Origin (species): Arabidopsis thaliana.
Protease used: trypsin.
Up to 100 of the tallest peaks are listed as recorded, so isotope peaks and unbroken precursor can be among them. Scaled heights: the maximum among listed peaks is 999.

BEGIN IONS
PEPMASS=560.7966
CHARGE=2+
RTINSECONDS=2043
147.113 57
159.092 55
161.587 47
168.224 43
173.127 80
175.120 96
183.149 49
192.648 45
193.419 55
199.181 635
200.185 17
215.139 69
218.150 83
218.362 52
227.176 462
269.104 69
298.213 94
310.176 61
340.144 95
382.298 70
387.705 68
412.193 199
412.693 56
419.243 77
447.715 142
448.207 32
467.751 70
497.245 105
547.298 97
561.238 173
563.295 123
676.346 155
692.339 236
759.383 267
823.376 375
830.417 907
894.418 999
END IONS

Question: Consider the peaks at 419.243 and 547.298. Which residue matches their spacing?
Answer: The match is glutamine (Q): gap 128.055, residue mass 128.059.

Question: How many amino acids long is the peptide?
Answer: A total of 9 residues.

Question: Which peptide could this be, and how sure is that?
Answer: LLAM[Oxidation]EQMLR (0.85); LLAMEQM[Oxidation]LR (0.10)
The site of the modification is ambiguous.

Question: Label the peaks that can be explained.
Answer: 175.120 (y(1)), 419.243 (y(3)), 547.298 (y(4)), 676.346 (y(5)), 823.376 (y(6)), 412.193 (y(6)^2), 894.418 (y(7)), 447.715 (y(7)^2), 227.176 (b(2)), 298.213 (b(3)), 759.383 (y(6)-CH4SO), 830.417 (y(7)-CH4SO), 199.181 (a(2)), 200.185 (a(2)+i), 412.693 (y(6)^2+i)

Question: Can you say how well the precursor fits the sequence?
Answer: With a calculated m/z of 560.7963, the error comes to +0.5 ppm.

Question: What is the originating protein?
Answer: Probable alpha,alpha-trehalose-phosphate synthase [UDP-forming] 7 (TPS7, Q9LMI0), residues 351 to 359.

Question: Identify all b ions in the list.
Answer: b2 and b3.